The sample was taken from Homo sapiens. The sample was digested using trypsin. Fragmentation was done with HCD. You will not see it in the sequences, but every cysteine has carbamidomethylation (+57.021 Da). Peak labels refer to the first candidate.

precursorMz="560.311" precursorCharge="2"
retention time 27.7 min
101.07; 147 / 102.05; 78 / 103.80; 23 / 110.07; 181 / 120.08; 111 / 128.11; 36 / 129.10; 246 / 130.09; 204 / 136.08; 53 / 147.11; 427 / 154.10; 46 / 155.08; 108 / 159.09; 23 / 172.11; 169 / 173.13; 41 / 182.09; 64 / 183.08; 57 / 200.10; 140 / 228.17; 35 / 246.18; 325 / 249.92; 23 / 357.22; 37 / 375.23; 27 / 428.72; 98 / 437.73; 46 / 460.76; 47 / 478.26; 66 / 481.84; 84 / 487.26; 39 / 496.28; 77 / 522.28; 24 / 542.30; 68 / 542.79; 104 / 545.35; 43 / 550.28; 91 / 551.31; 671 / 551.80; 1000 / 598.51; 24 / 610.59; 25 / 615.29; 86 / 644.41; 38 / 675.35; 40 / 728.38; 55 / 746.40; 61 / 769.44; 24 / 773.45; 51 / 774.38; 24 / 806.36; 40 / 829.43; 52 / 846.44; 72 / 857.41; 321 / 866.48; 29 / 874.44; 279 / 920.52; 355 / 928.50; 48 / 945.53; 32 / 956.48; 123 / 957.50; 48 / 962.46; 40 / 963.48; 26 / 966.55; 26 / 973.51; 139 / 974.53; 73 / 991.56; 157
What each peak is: 147.11 (y1), 246.18 (y2), 375.23 (y3), 644.41 (y5), 773.45 (y6), 920.52 (y7), 460.76 (y7++), 991.56 (y8), 496.28 (y8++), 200.10 (b2), 874.44 (b7), 437.73 (b7++), 973.51 (b8), 487.26 (b8++), 129.10 (y1-H2O), 130.09 (y1-NH3), 228.17 (y2-H2O), 357.22 (y3-H2O), 974.53 (y8-NH3), 182.09 (b2-H2O), 183.08 (b2-NH3), 615.29 (b5-NH3), 728.38 (b6-NH3), 857.41 (b7-NH3), 428.72 (b7-H2O++), 956.48 (b8-NH3), 478.26 (b8-H2O++), 101.07 (a1), 172.11 (a2), 846.44 (a7), 551.31 (precursor-H2O++), 551.80 (precursor-NH3++), 102.05 (imm E), 120.08 (imm F)
Match: QAFERLEVK
Probability: 0.99
Molecular formula: C50H82N14O15
Calculated monoisotopic mass: 1118.6084 Da
Share of listed intensity explained: 80%
From protein: Threonine--tRNA ligase 1, cytoplasmic (TARS1, P26639)
Residues: 214-222
Order not fixed by the main ion series: R5-L6